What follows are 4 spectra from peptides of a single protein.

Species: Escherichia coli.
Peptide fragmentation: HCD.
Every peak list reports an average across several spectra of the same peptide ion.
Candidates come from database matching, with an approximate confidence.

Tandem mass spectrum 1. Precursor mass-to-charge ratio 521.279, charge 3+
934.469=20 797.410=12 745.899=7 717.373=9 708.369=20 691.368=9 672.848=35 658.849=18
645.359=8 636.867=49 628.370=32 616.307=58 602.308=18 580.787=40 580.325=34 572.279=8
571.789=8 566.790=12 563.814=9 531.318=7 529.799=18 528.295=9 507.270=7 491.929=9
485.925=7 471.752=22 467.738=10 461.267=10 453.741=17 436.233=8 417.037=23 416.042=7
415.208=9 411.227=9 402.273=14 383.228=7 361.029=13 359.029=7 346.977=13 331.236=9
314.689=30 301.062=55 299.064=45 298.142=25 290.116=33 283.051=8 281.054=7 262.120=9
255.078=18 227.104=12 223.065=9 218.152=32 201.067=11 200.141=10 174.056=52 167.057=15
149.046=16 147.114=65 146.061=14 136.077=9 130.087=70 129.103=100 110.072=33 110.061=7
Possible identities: {"AW[+31.9898]LTHRHPEALAK": "near certain"}
Peak identities:
934.469=20 [b7] 797.410=12 [b6] 745.899=7 [y12²⁺] 717.373=9 [unknown] 708.369=20 [b12²⁺] 691.368=9 [unknown] 672.848=35 [b11²⁺] 658.849=18 [unknown]
645.359=8 [unknown] 636.867=49 [y11²⁺] 628.370=32 [y6] 616.307=58 [b10²⁺] 602.308=18 [unknown] 580.787=40 [b9²⁺] 580.325=34 [y10²⁺] 572.279=8 [b9-NH3²⁺]
571.789=8 [unknown] 566.790=12 [unknown] 563.814=9 [unknown] 531.318=7 [y5] 529.799=18 [y9²⁺] 528.295=9 [unknown] 507.270=7 [unknown] 491.929=9 [unknown]
485.925=7 [unknown] 471.752=22 [unknown] 467.738=10 [b7²⁺] 461.267=10 [y8²⁺] 453.741=17 [unknown] 436.233=8 [unknown] 417.037=23 [unknown] 416.042=7 [unknown]
415.208=9 [unknown] 411.227=9 [internal PEAL] 402.273=14 [y4] 383.228=7 [unknown] 361.029=13 [unknown] 359.029=7 [unknown] 346.977=13 [unknown] 331.236=9 [y3]
314.689=30 [y6²⁺] 301.062=55 [unknown] 299.064=45 [unknown] 298.142=25 [internal PEA] 290.116=33 [b2] 283.051=8 [unknown] 281.054=7 [unknown] 262.120=9 [a2]
255.078=18 [unknown] 227.104=12 [internal PE] 223.065=9 [unknown] 218.152=32 [y2] 201.067=11 [unknown] 200.141=10 [y2-H2O] 174.056=52 [unknown] 167.057=15 [unknown]
149.046=16 [unknown] 147.114=65 [y1] 146.061=14 [unknown] 136.077=9 [unknown] 130.087=70 [y1-NH3] 129.103=100 [y1-H2O] 110.072=33 [imm. H] 110.061=7 [unknown]

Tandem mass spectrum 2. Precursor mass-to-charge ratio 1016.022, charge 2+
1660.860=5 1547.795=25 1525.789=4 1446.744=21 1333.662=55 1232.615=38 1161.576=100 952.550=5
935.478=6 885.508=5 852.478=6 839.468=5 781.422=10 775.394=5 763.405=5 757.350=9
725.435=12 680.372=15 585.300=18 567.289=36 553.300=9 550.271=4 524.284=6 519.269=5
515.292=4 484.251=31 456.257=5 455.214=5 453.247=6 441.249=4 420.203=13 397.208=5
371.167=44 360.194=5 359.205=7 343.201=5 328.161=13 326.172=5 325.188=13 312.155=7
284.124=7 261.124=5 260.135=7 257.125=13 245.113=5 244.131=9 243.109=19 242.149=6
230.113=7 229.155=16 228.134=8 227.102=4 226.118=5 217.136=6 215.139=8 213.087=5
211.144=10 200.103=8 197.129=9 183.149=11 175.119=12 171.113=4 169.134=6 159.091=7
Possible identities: {"[+43.0058]-AQQLTLTAPEMTALVGGMR": "near certain"}
Peak identities:
1660.860=5 [unknown] 1547.795=25 [y15] 1525.789=4 [unknown] 1446.744=21 [y14] 1333.662=55 [y13] 1232.615=38 [y12] 1161.576=100 [y11] 952.550=5 [unknown]
935.478=6 [y9] 885.508=5 [unknown] 852.478=6 [unknown] 839.468=5 [unknown] 781.422=10 [b7-H2O] 775.394=5 [unknown] 763.405=5 [unknown] 757.350=9 [unknown]
725.435=12 [unknown] 680.372=15 [b6-H2O] 585.300=18 [b5] 567.289=36 [b5-H2O] 553.300=9 [unknown] 550.271=4 [unknown] 524.284=6 [unknown] 519.269=5 [y5]
515.292=4 [unknown] 484.251=31 [b4] 456.257=5 [a4] 455.214=5 [unknown] 453.247=6 [unknown] 441.249=4 [unknown] 420.203=13 [y4] 397.208=5 [unknown]
371.167=44 [b3] 360.194=5 [unknown] 359.205=7 [unknown] 343.201=5 [internal QLT] 328.161=13 [unknown] 326.172=5 [unknown] 325.188=13 [internal QLT-H2O] 312.155=7 [unknown]
284.124=7 [unknown] 261.124=5 [unknown] 260.135=7 [unknown] 257.125=13 [internal QQ] 245.113=5 [unknown] 244.131=9 [unknown] 243.109=19 [b2] 242.149=6 [internal QL]
230.113=7 [unknown] 229.155=16 [unknown] 228.134=8 [unknown] 227.102=4 [internal PE] 226.118=5 [unknown] 217.136=6 [unknown] 215.139=8 [internal LT] 213.087=5 [unknown]
211.144=10 [unknown] 200.103=8 [unknown] 197.129=9 [internal LT-H2O] 183.149=11 [unknown] 175.119=12 [y1] 171.113=4 [unknown] 169.134=6 [unknown] 159.091=7 [unknown]

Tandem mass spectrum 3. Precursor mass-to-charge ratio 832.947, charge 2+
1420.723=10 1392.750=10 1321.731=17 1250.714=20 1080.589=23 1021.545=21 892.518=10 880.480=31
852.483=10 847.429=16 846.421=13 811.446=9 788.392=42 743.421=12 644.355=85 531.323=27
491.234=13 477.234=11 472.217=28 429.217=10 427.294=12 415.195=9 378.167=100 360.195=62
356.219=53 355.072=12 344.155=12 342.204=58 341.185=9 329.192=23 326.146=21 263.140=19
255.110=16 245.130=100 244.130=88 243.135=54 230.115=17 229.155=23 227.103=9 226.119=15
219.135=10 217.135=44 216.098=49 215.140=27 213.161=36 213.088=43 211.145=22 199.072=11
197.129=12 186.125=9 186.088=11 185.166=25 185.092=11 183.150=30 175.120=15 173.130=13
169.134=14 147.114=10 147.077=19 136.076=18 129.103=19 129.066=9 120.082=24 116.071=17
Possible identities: {"AAS[+43.0058]AAGLSIHVPFAPGR": "near certain"}
Peak identities:
1420.723=10 [unknown] 1392.750=10 [y14] 1321.731=17 [y13] 1250.714=20 [y12] 1080.589=23 [y10] 1021.545=21 [b11] 892.518=10 [unknown] 880.480=31 [y8]
852.483=10 [unknown] 847.429=16 [unknown] 846.421=13 [unknown] 811.446=9 [unknown] 788.392=42 [unknown] 743.421=12 [y7] 644.355=85 [y6] 531.323=27 [unknown]
491.234=13 [unknown] 477.234=11 [unknown] 472.217=28 [b6] 429.217=10 [unknown] 427.294=12 [unknown] 415.195=9 [b5] 378.167=100 [unknown] 360.195=62 [unknown]
356.219=53 [unknown] 355.072=12 [unknown] 344.155=12 [b4] 342.204=58 [unknown] 341.185=9 [unknown] 329.192=23 [y3] 326.146=21 [b4-H2O] 263.140=19 [unknown]
255.110=16 [b3-H2O] 245.130=100 [a3] 244.130=88 [unknown] 243.135=54 [unknown] 230.115=17 [unknown] 229.155=23 [unknown] 227.103=9 [unknown] 226.119=15 [internal APG]
219.135=10 [unknown] 217.135=44 [unknown] 216.098=49 [unknown] 215.140=27 [unknown] 213.161=36 [unknown] 213.088=43 [unknown] 211.145=22 [unknown] 199.072=11 [unknown]
197.129=12 [unknown] 186.125=9 [unknown] 186.088=11 [unknown] 185.166=25 [unknown] 185.092=11 [unknown] 183.150=30 [unknown] 175.120=15 [y1] 173.130=13 [unknown]
169.134=14 [unknown] 147.114=10 [unknown] 147.077=19 [unknown] 136.076=18 [unknown] 129.103=19 [unknown] 129.066=9 [unknown] 120.082=24 [imm. F] 116.071=17 [unknown]

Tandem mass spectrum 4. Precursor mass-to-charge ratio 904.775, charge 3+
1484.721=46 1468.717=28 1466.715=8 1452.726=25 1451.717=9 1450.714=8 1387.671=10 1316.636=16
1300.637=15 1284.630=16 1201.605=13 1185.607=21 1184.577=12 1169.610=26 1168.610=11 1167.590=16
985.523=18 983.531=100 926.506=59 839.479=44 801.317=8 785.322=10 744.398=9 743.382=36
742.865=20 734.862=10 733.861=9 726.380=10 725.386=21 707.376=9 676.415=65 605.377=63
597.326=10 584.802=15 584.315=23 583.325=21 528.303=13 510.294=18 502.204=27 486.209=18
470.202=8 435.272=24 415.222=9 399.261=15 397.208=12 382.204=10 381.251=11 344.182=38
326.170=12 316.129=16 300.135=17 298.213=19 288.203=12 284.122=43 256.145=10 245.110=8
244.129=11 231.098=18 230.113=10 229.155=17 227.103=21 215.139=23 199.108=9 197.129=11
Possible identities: {"ALLTESQPWW[+47.9847]PADWGSYAGLFIR": "near certain"}
Peak identities:
1484.721=46 [unknown] 1468.717=28 [unknown] 1466.715=8 [unknown] 1452.726=25 [y13] 1451.717=9 [unknown] 1450.714=8 [unknown] 1387.671=10 [unknown] 1316.636=16 [unknown]
1300.637=15 [unknown] 1284.630=16 [y11] 1201.605=13 [unknown] 1185.607=21 [unknown] 1184.577=12 [unknown] 1169.610=26 [y10] 1168.610=11 [unknown] 1167.590=16 [unknown]
985.523=18 [unknown] 983.531=100 [y9] 926.506=59 [y8] 839.479=44 [y7] 801.317=8 [internal PWW[+47.9847]PAD] 785.322=10 [unknown] 744.398=9 [unknown] 743.382=36 [unknown]
742.865=20 [unknown] 734.862=10 [unknown] 733.861=9 [unknown] 726.380=10 [b7-H2O iso1] 725.386=21 [b7-H2O] 707.376=9 [unknown] 676.415=65 [y6] 605.377=63 [y5]
597.326=10 [b6-H2O] 584.802=15 [unknown] 584.315=23 [unknown] 583.325=21 [unknown] 528.303=13 [b5] 510.294=18 [b5-H2O] 502.204=27 [unknown] 486.209=18 [unknown]
470.202=8 [internal PADW] 435.272=24 [y3] 415.222=9 [unknown] 399.261=15 [b4] 397.208=12 [unknown] 382.204=10 [unknown] 381.251=11 [b4-H2O] 344.182=38 [internal LTE]
326.170=12 [internal LTE-H2O] 316.129=16 [unknown] 300.135=17 [unknown] 298.213=19 [b3] 288.203=12 [y2] 284.122=43 [internal PAD] 256.145=10 [unknown] 245.110=8 [unknown]
244.129=11 [unknown] 231.098=18 [internal TE] 230.113=10 [unknown] 229.155=17 [unknown] 227.103=21 [unknown] 215.139=23 [internal LT] 199.108=9 [unknown] 197.129=11 [internal LT-H2O]

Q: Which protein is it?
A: Catalase-peroxidase (katG, P13029).

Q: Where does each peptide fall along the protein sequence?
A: ALLTESQPWWPADWGSYAGLFIR (80-102), AWLTHRHPEALAK (202-214), AASAAGLSIHVPFAPGR (540-556), AQQLTLTAPEMTALVGGMR (599-617).

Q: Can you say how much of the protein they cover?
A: 72 of its 726 residues (10%).